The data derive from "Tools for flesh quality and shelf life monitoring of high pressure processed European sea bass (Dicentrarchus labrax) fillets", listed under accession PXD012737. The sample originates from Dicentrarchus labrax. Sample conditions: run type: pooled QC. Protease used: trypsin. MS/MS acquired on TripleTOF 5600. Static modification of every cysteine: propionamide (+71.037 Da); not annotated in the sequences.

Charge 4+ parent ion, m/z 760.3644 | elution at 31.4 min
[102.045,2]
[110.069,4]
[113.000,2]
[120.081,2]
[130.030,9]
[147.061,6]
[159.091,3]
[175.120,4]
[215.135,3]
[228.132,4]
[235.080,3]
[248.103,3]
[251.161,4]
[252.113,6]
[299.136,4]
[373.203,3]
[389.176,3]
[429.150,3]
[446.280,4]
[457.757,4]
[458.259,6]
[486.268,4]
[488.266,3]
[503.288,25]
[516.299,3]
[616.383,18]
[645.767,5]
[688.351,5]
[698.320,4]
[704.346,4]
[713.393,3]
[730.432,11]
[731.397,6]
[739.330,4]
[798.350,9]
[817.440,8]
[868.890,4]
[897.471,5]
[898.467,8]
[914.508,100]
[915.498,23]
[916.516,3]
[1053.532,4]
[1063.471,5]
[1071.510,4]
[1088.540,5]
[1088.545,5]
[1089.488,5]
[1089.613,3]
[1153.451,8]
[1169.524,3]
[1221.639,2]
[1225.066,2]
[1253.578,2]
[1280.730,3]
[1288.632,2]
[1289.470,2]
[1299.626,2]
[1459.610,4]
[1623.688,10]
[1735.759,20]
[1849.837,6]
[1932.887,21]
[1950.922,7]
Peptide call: HNHGFMWNEHLGYILTCPSNLGTGLR
Reliability: very high
Other possibilities: none
Modified residues: only the fixed ones
Formula: C135H200N40O37S2
Error: -5.1 ppm
Share of listed intensity explained: 60%
Observed mass: 3037.428 Da
Annotation:
- y1, 175.120
- y4, 446.280
- y5, 503.288
- y6, 616.383
- y7, 730.432
- y8, 817.440
- y9, 914.508
- y9++, 457.757
- y10, 1088.545
- b2, 252.113
- b9, 1153.451
- b10++, 645.767
- b13, 1623.688
- b14++, 868.890
- b15, 1849.837
- b16, 1950.922
- y5-NH3, 486.268
- y7-NH3, 713.393
- y9-NH3, 897.471
- y10-NH3, 1071.510
- y22-NH3++, 1288.632
- b2-NH3, 235.080
- b16-H2O, 1932.887
- int. PSN, 299.136
- imm H, 110.069
- imm F, 120.081
- imm W, 159.091